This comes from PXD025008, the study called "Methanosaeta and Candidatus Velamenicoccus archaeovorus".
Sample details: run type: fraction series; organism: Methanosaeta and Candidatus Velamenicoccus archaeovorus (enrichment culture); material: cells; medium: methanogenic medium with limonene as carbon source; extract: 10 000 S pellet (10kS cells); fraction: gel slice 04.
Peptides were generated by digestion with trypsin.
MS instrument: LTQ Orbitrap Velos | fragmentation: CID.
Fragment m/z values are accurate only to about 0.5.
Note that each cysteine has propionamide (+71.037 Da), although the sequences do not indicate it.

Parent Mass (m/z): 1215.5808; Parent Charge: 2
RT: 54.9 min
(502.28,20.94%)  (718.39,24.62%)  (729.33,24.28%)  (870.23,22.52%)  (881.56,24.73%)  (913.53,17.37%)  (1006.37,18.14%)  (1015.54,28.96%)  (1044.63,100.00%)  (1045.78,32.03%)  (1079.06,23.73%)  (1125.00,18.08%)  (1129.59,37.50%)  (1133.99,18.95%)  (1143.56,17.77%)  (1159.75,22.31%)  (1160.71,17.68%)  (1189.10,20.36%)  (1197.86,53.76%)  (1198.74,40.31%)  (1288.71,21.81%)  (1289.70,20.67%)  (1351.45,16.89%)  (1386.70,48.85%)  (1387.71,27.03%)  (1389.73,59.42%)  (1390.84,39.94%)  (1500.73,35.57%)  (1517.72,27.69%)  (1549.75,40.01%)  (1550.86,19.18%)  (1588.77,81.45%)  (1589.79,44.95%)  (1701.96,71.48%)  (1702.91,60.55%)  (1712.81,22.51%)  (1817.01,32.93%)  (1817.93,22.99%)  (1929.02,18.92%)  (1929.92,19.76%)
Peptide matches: {"ATTKPDDLAQTEDYYTDLELK": 0.99}
Modified residues: none
Formula: C106H164N24O41
Error: -0.6 ppm
Bond coverage: 13 of 20
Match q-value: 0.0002
Observed mass: 2429.147 Da
Identified fragments:
502.28 → y_4
718.39 → y_6
881.56 → y_7
1044.63 → y_8
1159.75 → y_9
1288.71 → y_10
1389.73 → y_11
1517.72 → y_12
1588.77 → y_13
1701.96 → y_14
1817.01 → y_15
1079.06 → y_18++
1129.59 → y_19++
729.33 → b_7
913.53 → b_9
1386.70 → b_13
1549.75 → b_14
1712.81 → b_15
1929.02 → b_17
1500.73 → y_12-NH3
1045.78 → y_8 13C
1160.71 → y_9 13C
1289.70 → y_10 13C
1387.71 → b_13 13C
1390.84 → y_11 13C
1550.86 → b_14 13C
1589.79 → y_13 13C
1702.91 → y_14 13C
1817.93 → y_15 13C
1929.92 → b_17 13C